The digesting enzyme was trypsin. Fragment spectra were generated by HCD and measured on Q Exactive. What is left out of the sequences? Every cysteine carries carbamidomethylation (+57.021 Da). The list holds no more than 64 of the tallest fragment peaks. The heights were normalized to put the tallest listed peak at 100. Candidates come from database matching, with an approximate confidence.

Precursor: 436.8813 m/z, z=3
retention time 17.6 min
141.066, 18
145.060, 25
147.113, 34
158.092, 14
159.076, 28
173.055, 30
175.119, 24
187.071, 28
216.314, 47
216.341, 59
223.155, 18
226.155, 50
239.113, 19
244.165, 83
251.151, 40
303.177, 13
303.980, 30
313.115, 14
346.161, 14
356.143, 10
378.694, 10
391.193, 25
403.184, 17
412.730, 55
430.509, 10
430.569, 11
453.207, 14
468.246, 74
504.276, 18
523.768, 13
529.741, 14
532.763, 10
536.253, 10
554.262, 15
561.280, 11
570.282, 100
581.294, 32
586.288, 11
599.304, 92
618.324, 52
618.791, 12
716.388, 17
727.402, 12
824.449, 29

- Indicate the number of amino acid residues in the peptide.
  The peptide is 11 residues long.

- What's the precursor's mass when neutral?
  1307.622 Da, calculated as (m/z − 1.00728) × 3.

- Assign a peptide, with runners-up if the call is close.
  1. HLSDTHNISER [high]

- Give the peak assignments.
  175.119  y1
391.193  y3
504.276  y4
618.324  y5
529.741  y9 2+
586.288  y10 2+
251.151  b2
453.207  b4
554.262  b5
346.161  b6 2+
403.184  b7 2+
158.092  y1-NH3
536.253  b5-H2O
223.155  a2

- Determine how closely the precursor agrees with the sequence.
  Compared with the calculated m/z (436.8812), the error amounts to +0.2 ppm.